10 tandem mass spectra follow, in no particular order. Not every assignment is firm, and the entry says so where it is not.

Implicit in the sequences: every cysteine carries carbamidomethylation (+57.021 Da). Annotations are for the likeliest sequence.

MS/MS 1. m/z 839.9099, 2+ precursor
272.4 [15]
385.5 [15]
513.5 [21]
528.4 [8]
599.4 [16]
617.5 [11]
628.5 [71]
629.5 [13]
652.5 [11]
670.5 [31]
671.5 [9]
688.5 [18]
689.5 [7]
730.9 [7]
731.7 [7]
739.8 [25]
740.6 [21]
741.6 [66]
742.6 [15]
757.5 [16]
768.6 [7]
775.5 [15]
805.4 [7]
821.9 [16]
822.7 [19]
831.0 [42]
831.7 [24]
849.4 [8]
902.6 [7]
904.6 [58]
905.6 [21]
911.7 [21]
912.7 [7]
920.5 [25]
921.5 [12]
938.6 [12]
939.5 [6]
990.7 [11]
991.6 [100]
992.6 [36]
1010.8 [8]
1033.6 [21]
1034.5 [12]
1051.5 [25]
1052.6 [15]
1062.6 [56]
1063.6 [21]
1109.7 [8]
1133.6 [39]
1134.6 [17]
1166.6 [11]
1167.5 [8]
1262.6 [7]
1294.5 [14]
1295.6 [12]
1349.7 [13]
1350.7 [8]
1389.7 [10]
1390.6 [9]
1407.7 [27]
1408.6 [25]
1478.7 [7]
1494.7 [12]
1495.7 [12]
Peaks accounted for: y2 (272.4) | y3 (385.5) | y4 (513.5) | y5 (628.5) | y6 (741.6) | y7 (904.6) | y8 (991.6) | y9 (1062.6) | y10 (1133.6) | y11 (1262.6) | y12 (1349.7) | y13 (1478.7) | b6 (617.5) | b7 (688.5) | b8 (775.5) | b9 (938.6) | b10 (1051.5) | b11 (1166.6) | b13 (1407.7) | b14 (1494.7) | y13-H2O^2 (730.9) | b5-H2O (528.4) | b6-H2O (599.4) | b7-H2O (670.5) | b8-H2O (757.5) | b9-H2O (920.5) | b10-H2O (1033.6) | b13-H2O (1389.7) | precursor-H2O^2 (831.0) | y5 iso1 (629.5) | b7-H2O iso1 (671.5) | b7 iso1 (689.5) | y6 iso1 (742.6) | y7 iso1 (905.6) | b9-H2O iso1 (921.5) | b9 iso1 (939.5) | y8 iso1 (992.6) | b10-H2O iso1 (1034.5) | b10 iso1 (1052.6) | y9 iso1 (1063.6) | y10 iso1 (1134.6) | b11 iso1 (1167.5) | y12 iso1 (1350.7) | b13-H2O iso1 (1390.6) | b13 iso1 (1408.6) | b14 iso1 (1495.7)
Plausible peptides: {"TVESEAASYLDQISR[+10.0083]": "secure"}
Modified residues: a heavy SILAC label on R15
From protein: Proteasome activator complex subunit 3 (PSME3, P61289)

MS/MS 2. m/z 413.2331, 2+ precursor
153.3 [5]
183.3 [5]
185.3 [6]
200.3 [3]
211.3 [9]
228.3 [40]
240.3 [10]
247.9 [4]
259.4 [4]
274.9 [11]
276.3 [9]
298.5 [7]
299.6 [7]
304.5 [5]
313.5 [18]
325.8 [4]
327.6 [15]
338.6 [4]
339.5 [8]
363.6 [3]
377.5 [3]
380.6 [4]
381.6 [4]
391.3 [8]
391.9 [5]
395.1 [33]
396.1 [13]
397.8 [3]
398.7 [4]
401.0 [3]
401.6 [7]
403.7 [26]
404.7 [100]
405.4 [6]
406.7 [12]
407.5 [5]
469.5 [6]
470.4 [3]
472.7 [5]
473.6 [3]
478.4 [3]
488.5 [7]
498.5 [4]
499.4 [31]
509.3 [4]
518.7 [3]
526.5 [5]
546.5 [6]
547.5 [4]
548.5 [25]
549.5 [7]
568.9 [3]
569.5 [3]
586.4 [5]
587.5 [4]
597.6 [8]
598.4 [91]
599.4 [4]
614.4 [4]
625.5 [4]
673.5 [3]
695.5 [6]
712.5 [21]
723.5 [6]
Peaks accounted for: y1 (153.3) | y2 (240.3) | y3 (339.5) | y4 (499.4) | y5 (598.4) | y6 (712.5) | b2 (228.3) | b5 (586.4) | b6 (673.5) | y6-NH3 (695.5) | b2-NH3 (211.3) | b5-NH3 (569.5) | a2 (200.3) | y5 iso1 (599.4)
Plausible peptides: {"LNVCVSK[+6.0201]": "secure"}
Modified residues: a heavy SILAC label on K7

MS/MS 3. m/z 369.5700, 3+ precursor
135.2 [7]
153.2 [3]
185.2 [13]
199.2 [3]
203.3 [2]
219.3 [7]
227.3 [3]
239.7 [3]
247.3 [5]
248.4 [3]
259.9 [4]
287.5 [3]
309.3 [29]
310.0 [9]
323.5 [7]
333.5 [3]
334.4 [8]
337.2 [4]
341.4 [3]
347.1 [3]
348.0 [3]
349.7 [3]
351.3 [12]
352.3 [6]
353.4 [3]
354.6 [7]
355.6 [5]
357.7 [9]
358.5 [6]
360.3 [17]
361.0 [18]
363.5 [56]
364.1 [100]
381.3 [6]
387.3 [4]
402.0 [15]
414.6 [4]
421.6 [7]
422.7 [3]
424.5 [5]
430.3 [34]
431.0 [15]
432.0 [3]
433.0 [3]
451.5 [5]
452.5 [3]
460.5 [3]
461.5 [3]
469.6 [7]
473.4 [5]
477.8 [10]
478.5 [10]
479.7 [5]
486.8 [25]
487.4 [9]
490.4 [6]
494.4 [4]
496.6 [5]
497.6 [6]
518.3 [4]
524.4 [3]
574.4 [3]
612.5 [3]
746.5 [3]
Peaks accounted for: y1 (153.2) | y3 (381.3) | y4 (518.3) | y5^2 (309.3) | y6 (746.5) | y7^2 (430.3) | y8^2 (486.8) | b3 (361.0) | b4 (490.4) | b8^2 or y8-H2O^2 (477.8)
Plausible peptides: {"K[+6.0201]ILEVHIDK[+6.0201]": "secure"}
Modified residues: a heavy SILAC label on K1 and a heavy SILAC label on K9
From protein: DnaJ homolog subfamily A member 1 (DNAJA1, P31689)

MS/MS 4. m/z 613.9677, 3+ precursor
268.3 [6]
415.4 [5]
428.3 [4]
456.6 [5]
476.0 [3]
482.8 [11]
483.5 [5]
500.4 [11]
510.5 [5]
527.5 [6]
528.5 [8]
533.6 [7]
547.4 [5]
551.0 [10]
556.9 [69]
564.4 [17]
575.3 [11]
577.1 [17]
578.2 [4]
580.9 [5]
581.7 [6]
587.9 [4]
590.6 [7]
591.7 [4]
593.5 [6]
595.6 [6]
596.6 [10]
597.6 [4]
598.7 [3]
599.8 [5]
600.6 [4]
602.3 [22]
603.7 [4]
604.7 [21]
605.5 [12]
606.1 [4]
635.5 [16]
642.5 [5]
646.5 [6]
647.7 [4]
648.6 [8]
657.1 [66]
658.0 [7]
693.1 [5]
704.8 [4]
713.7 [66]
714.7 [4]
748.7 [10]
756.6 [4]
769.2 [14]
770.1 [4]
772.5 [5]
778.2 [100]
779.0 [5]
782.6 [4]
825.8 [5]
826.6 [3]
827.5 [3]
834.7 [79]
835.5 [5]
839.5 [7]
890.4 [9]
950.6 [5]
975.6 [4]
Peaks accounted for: y5 (527.5) | y9^2 (482.8) | y11^2 (577.1) | y12^2 (657.1) | y13^2 (713.7) | y14^2 (778.2) | y15^2 (834.7) | y15^3 (556.9) | a5 (500.4)
Plausible peptides: {"ATIELCSTHANDASALR[+10.0083]": "secure"}
Modified residues: a heavy SILAC label on R17
From protein: Exportin-2 (CSE1L, P55060)

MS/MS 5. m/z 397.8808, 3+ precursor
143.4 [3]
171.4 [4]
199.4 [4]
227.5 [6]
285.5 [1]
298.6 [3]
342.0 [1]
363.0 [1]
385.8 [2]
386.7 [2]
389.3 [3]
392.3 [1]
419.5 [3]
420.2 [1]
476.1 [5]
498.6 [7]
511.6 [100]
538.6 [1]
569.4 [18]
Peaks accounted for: y6^2 (419.5) | y7^2 (476.1) | y8^2 (511.6)
Plausible peptides: {"AVAILCNHQR[+10.0083]": "favoured"}

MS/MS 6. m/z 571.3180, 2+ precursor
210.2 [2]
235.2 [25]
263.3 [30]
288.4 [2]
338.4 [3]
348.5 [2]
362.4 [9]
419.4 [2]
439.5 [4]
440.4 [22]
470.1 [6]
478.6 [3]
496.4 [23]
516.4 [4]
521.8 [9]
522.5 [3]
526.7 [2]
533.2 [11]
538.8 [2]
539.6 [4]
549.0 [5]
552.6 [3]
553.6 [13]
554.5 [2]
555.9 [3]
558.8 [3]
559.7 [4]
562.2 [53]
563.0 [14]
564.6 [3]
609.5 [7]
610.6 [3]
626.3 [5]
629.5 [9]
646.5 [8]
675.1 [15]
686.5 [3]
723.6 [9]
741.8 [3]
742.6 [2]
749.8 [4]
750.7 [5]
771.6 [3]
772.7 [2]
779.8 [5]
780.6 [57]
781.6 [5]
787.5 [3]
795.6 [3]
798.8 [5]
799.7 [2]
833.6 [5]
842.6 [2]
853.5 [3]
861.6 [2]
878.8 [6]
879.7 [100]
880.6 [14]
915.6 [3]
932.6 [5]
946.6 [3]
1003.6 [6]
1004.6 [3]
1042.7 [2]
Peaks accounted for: y2 (210.2) | y4 (338.4) | y5 (439.5) | y6 (496.4) | y7 (609.5) | y8 (723.6) | y9 (780.6) | y10 (879.7) | y10^2 (440.4) | y11 (1042.7) | y11^2 (521.8) | b2 (263.3) | b3 (362.4) | b4 (419.4) | b6 (646.5) | b10 (932.6) | b5-NH3 (516.4) | b6-NH3 (629.5) | b7-NH3 (686.5) | b8-NH3 (787.5) | b10-NH3 (915.6) | a2 (235.2) | a9 (833.6) | precursor-H2O^2 (562.2) | y7 iso1 (610.6) | y9 iso1 (781.6) | y10 iso1 (880.6)
Plausible peptides: {"VYVGNLGTGAGK[+6.0201]": "secure"}
Modified residues: a heavy SILAC label on K12
From protein: Serine/arginine-rich splicing factor 7 (SRSF7, Q16629)

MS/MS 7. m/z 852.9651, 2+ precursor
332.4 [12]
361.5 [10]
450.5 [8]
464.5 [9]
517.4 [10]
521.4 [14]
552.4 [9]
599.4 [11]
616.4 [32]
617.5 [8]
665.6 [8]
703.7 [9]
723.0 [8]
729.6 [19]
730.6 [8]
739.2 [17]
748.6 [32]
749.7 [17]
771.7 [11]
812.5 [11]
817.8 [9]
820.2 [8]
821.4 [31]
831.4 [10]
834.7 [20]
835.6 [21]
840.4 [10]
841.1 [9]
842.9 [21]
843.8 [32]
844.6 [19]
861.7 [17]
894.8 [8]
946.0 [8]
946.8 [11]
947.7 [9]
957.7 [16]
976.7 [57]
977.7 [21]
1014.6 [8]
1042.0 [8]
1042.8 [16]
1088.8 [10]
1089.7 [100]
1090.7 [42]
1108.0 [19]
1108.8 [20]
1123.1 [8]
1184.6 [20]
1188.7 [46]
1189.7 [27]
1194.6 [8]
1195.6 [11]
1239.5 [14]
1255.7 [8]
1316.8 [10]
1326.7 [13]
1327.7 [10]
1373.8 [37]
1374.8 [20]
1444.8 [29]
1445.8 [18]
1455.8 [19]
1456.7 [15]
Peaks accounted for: y4 (450.5) | y5 (521.4) | y7 (748.6) | y8 (861.7) | y9 (976.7) | y10 (1089.7) | y11 (1188.7) | y12 (1316.8) | y13 (1373.8) | y14 (1444.8) | y14^2 (723.0) | b3 (332.4) | b5 (517.4) | b6 (616.4) | b7 (729.6) | b9 (957.7) | b11 (1184.6) | b12 (1255.7) | b13 (1326.7) | b14 (1455.8) | b6-NH3 (599.4) | precursor-H2O^2 (843.8) | b6 iso1 (617.5) | y7 iso1 (749.7) | y9 iso1 (977.7) | y10 iso1 (1090.7) | y11 iso1 (1189.7) | b13 iso1 (1327.7) | y13 iso1 (1374.8) | y14 iso1 (1445.8) | b14 iso1 (1456.7)
Plausible peptides: {"M[+15.9949]IAGQVLDINLAAEPK[+6.0201]": "secure"}
Modified residues: oxidation on M1 and a heavy SILAC label on K16
From protein: Heterogeneous nuclear ribonucleoproteins C1/C2 (HNRNPC, P07910)

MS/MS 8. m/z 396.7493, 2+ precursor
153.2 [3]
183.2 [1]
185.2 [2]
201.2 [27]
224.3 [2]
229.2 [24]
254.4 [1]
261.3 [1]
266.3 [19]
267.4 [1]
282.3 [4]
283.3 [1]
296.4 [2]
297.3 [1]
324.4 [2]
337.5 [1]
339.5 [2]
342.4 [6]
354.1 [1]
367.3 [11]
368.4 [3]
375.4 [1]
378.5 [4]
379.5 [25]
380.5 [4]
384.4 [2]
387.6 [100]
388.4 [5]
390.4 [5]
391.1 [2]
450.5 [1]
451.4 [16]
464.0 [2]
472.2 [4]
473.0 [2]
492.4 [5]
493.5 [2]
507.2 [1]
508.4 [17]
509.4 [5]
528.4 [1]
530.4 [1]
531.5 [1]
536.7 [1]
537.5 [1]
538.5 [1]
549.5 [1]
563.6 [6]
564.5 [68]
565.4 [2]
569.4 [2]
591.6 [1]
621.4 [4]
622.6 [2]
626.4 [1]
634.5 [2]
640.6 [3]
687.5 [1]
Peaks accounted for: y1 (153.2) | y2 (224.3) | y4 (451.4) | y5 (564.5) | y6^2 (339.5) | b2 (229.2) | b3 (342.4) | b5 (569.4) | b6 (640.6) | a2 (201.2) | precursor-H2O^2 (387.6) | y5 iso1 (565.4)
Plausible peptides: {"DLINLAK[+6.0201]": "secure"}
Modified residues: a heavy SILAC label on K7
From protein: rRNA 2'-O-methyltransferase fibrillarin (FBL, P22087)

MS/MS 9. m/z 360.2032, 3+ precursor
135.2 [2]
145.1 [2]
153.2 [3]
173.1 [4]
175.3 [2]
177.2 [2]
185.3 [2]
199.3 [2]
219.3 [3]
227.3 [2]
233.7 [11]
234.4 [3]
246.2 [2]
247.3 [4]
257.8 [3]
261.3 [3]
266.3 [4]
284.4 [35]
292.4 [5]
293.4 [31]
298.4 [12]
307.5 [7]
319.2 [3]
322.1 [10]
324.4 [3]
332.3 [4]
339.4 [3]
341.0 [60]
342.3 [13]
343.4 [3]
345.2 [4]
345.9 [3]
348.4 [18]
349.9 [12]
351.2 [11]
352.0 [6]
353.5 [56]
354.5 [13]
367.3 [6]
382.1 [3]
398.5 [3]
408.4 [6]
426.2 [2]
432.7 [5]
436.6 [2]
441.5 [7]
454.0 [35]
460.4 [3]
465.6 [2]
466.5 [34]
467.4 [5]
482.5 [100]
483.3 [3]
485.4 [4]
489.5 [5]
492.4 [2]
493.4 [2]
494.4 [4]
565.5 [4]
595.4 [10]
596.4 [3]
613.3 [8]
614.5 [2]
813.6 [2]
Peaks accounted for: y1 (153.2) | y2 (266.3) | y3 (353.5) | y4 (482.5) | y8^2 (466.5) | b2 (219.3) | b7 (813.6) | y3 iso1 (354.5)
Plausible peptides: {"M[+15.9949]AK[+6.0201]FPESIK[+6.0201]": "uncertain", "MAK[+6.0201]FP[+15.9949]ESIK[+6.0201]": "outside chance"}
Positional isomers that this scan does not fully resolve.

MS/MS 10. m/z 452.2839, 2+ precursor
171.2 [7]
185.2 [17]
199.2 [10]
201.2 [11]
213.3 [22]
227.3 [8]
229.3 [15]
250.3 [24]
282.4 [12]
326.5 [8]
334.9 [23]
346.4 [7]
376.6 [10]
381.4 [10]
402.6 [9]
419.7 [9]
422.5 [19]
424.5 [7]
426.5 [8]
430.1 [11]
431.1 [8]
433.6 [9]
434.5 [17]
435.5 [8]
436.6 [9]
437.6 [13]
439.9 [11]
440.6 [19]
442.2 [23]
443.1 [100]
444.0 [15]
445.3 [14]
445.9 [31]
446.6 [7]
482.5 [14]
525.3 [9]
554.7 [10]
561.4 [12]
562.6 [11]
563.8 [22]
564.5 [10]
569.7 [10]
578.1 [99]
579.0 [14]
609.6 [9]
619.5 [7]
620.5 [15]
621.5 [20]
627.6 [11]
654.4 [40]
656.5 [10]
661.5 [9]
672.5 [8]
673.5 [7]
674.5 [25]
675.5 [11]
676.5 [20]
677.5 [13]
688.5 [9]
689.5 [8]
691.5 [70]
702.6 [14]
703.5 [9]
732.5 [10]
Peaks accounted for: y2 (250.3) | y4 (422.5) | y6 (578.1) | y7 (691.5) | y7^2 (346.4) | b2 (213.3) | b3 (326.5) | b5 (482.5) | b7 (654.4) | a2 (185.2) | precursor-H2O^2 (443.1) | y6 iso1 (579.0)
Plausible peptides: {"VLLGVGDPK[+6.0201]": "probable"}
Modified residues: a heavy SILAC label on K9
From protein: Nucleolar protein 56 (NOP56, O00567)

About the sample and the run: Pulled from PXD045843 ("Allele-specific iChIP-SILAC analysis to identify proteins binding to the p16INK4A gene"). Sample from Homo sapiens. Enzymatic digestion was performed using trypsin. Note that the data were acquired on LTQ Orbitrap Velos with CID fragmentation. The fragment scans are low resolution (about ±0.5 m/z).